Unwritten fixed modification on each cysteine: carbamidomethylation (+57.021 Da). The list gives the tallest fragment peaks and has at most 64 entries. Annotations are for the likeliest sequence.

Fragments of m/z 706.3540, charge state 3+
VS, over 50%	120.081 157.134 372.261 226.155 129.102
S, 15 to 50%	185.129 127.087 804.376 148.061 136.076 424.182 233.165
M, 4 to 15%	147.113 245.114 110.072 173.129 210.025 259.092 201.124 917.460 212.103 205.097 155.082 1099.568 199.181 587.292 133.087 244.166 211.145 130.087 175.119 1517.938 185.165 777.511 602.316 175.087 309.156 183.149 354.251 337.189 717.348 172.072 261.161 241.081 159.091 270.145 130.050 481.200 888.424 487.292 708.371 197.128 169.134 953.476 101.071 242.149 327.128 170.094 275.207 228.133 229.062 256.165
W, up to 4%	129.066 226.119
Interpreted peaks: 101.071 internal AG-CO, 120.081 immonium F, 127.087 internal GP-CO, 129.066 internal AG, 129.102 y1-H2O, 130.087 y1-NH3, 147.113 y1, 155.082 internal GP, 157.134 a2, 173.129 internal LS-CO, 185.129 b2, 201.124 internal LS, 205.097 internal FG, 212.103 internal PN, 226.119 internal AGP, 226.155 internal PK, 233.165 internal LF-CO, 242.149 internal LAG, 256.165 b3, 261.161 internal LF, 275.207 y2, 309.156 internal PPN, 327.128 internal PND, 354.251 y3-H2O, 372.261 y3, 424.182 internal PPND, 487.292 y4, 602.316 y5, 717.348 y6, 804.376 y7, 917.460 y8
Rank 1: ALAGPPNDFGLFLSDDDPKK [0.99]
Modifications: none; Formula: C96H145N23O31; Mass error: -3.5 ppm; Share of listed intensity explained: 72%; Cleavages seen: 10 of 19; Protein: Talin-1 (Tln1, P26039); Position in protein: 39-58; Taxon: Mus musculus; Order not fixed by the main ion series: A1-L2, G4-F12

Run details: Species: Mus musculus. Digestion: trypsin. Mass spectrometer: Q Exactive HF.